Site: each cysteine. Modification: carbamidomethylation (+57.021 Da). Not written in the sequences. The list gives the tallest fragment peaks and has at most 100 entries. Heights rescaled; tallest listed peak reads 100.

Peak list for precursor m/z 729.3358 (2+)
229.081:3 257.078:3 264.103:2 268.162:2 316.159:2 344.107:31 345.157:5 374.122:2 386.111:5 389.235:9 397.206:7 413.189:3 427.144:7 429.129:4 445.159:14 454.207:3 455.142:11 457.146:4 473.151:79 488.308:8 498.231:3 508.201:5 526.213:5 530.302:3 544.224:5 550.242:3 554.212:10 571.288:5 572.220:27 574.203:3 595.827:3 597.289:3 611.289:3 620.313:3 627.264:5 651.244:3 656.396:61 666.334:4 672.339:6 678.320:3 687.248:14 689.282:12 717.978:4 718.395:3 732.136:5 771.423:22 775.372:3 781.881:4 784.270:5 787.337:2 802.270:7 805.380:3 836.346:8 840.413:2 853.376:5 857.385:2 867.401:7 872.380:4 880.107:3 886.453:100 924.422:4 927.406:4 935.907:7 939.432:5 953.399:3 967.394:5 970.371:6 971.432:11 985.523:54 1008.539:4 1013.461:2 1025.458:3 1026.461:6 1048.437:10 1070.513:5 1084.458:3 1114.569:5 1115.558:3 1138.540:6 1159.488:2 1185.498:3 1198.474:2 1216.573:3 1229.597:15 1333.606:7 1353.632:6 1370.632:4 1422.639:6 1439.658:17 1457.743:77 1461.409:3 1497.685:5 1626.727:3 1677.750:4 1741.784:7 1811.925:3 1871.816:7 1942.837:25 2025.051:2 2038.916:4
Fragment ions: y3 at 389.235, y4 at 488.308, y6 at 656.396, y7 at 771.423, y8 at 886.453, y9 at 985.523, y10 at 1114.569, y11 at 1229.597, b2 at 229.081, b3 at 344.107, b4 at 473.151, b5 at 572.220, b6 at 687.248, b7 at 802.270, b9 at 970.371, b11 at 1198.474, b4-H2O at 455.142, b5-H2O at 554.212, b7-H2O at 784.270, a4 at 445.159, a5 at 544.224, internal PAVE at 397.206
Match: [Delta:H(2)C(2)]-SDDEVDDPAVELK
Match probability: 0.65
Other possibilities: another sequence or form 0.35

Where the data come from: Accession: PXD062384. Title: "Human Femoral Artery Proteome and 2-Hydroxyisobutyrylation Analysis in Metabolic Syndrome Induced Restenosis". The biological source of the sample is Homo sapiens. Digestion: trypsin. Acquisition was done on timsTOF Pro. The software merged each recognised isotope cluster into one peak at charge 1.